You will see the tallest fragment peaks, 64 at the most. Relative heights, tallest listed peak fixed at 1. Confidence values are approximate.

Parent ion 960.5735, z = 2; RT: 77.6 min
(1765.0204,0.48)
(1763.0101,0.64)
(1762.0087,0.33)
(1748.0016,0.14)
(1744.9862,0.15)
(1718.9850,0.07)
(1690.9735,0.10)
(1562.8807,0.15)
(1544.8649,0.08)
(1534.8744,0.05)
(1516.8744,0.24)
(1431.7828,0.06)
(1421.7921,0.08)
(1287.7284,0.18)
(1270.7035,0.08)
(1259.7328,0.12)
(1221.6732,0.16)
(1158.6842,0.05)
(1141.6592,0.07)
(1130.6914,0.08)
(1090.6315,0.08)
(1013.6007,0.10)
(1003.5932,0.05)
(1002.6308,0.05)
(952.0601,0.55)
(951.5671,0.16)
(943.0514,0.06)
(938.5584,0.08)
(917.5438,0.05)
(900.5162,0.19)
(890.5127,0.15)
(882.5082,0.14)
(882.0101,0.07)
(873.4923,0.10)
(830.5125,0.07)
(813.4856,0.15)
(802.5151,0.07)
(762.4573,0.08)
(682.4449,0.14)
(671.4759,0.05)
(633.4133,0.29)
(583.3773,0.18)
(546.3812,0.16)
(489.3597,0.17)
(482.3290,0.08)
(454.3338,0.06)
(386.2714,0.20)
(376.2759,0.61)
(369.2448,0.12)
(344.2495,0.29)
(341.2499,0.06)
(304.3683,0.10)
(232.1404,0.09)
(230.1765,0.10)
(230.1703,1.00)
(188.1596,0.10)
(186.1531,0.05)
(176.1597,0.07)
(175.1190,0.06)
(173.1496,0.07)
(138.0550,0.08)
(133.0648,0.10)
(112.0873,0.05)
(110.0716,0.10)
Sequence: [TMT6plex]-RLTVMSLQESGLK[TMT6plex]
Assignment confidence: confident
Modified residues: a TMT 6/10/11-plex tag on the N-terminus and a TMT 6/10/11-plex tag on K13
Precursor error: +2.3 ppm
Matched intensity: 60%
Organism: Homo sapiens
Observed mass: 1919.132 Da
Peaks accounted for: tag ion (230.1703); y1 (376.2759); parent-17^2+ (952.0601); y4 (633.4133); a12 (1516.8744); b1 (386.2714); b6-17 (900.5162); b3-17 (583.3773); b9 (1287.7284); y2 (489.3597); y9 (1221.6732); parent-18^2+ (951.5671); y3 (546.3812); y6 (890.5127); b5-17 (813.4856); b4-17 (682.4449); a9 (1259.7328); b7-17 (1013.6007); y6-17 (873.4923); y5 (762.4573); b9-17 (1270.7035); y11 (1421.7921); y8 (1090.6315); a8 (1130.6914); b12 (1544.8649); b2-17 (482.3290); b8-17 (1141.6592); a5 (802.5151); b5 (830.5125); b11 (1431.7828); y12 (1534.8744); y7 (1003.5932); immonium R-17 (112.0873); b6 (917.5438); b8 (1158.6842)

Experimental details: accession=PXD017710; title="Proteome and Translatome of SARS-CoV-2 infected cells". The sample was sourced from Homo sapiens. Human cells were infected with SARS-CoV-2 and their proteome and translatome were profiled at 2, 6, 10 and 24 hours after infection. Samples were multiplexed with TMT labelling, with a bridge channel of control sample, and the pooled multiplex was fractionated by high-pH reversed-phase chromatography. The sample: run type: fraction series; material: cells; fraction: 7. Proteins were proteolysed with trypsin. Recorded with HCD fragmentation (instrument: Q Exactive HF).